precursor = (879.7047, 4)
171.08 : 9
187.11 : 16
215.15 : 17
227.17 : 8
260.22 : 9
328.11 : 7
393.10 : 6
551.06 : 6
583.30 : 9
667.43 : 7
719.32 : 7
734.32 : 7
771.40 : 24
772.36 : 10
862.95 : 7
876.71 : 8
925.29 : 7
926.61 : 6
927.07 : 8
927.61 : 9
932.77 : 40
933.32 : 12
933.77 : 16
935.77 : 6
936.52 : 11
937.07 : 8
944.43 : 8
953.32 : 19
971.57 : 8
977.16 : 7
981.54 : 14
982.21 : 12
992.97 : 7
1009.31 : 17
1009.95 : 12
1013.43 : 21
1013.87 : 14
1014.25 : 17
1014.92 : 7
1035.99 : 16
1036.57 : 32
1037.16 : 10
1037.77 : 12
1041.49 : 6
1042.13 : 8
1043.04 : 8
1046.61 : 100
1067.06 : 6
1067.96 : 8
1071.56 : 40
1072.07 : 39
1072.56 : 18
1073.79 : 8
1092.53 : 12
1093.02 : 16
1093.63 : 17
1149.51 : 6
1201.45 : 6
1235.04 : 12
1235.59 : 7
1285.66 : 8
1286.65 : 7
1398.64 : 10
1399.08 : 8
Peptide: AVTGYNDPETGNIISLFQAMNKELIEKGHGIR, probability 0.90
Mods: none
Formula: C154H247N43O49S
Mass error: +0.5 ppm
Bonds covered: 7 of 31
Protein's organism: Homo sapiens
Neutral mass: 3514.790 Da
Interpreted peaks: [(171.08, "b2"), (328.11, "y3-NH3"), (667.43, "y6"), (932.77, "y25+++"), (1035.99, "y18++"), (1093.02, "y19++"), (1201.45, "b12-H2O"), (1235.04, "y22++"), (1285.66, "y23++"), (1398.64, "y25++")]

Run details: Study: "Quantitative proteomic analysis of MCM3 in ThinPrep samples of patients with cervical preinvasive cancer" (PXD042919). The sample was taken from Homo sapiens. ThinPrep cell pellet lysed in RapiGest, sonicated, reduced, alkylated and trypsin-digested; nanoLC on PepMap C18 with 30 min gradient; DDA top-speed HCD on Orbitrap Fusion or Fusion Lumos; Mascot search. Conditions of this sample: material: cervical cytology cells (ThinPrep liquid-based sample); method: Orbitrap Fusion Lumos, DDA. The digest was prepared with trypsin. Low-resolution MS/MS; allow 0.5 m/z on fragment masses.